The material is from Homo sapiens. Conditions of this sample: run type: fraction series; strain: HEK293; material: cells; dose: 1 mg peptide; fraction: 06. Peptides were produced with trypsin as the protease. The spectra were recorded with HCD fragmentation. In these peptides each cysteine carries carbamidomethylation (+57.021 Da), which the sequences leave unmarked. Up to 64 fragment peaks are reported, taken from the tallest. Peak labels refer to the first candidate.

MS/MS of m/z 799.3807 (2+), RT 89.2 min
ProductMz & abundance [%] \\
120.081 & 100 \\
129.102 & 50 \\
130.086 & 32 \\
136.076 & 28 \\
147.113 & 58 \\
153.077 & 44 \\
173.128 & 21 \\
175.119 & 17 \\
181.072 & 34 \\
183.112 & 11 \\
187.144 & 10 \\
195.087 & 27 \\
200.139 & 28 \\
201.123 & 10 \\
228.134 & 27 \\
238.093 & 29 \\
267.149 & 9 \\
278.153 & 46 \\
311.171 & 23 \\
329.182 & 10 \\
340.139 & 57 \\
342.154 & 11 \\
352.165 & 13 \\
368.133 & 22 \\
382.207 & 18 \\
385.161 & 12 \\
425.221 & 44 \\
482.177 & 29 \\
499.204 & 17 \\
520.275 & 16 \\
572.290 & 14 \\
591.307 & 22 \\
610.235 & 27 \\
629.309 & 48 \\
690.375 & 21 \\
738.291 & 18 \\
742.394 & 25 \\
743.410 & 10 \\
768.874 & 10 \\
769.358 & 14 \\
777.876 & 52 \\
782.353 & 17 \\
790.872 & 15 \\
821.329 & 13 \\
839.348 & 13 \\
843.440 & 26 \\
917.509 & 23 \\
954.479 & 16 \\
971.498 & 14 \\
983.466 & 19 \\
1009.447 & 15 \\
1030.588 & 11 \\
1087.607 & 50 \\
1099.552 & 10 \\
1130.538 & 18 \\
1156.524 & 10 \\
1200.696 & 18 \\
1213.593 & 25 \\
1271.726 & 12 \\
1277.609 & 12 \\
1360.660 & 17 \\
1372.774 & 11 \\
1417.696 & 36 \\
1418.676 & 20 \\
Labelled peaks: {"147.113": "y1 +K", "278.153": "y2 +M", "425.221": "y3 +F", "572.290": "y4 +F", "629.309": "y5 +G", "742.394": "y6 +L", "843.440": "y7 +T", "971.498": "y8 +Q", "1099.552": "y9 +Q", "1213.593": "y10 +N", "1360.660": "y11 +F", "1417.696": "y12 +G", "181.072": "b1 +[Carbamyl]-H", "238.093": "b2 +G", "385.161": "b3 +F", "499.204": "b4 +N", "129.102": "y1-H2O", "130.086": "y1-NH3", "954.479": "y8-NH3", "482.177": "b4-NH3", "610.235": "b5-NH3", "738.291": "b6-NH3", "839.348": "b7-NH3", "1009.447": "b9-NH3", "1156.524": "b10-NH3", "153.077": "a1", "790.872": "p-NH3(2+)", "352.165": "GFF internal", "120.081": "immonium F"}
Peptide: [Carbamyl]-HGFNQQTLGFFMK [secure, 99%]
Modifications: carbamylation on the N-terminus
Precursor mass error: -2.4 ppm
Matched intensity: 54%
Protein's organism: Homo sapiens
Observed mass: 1596.747 Da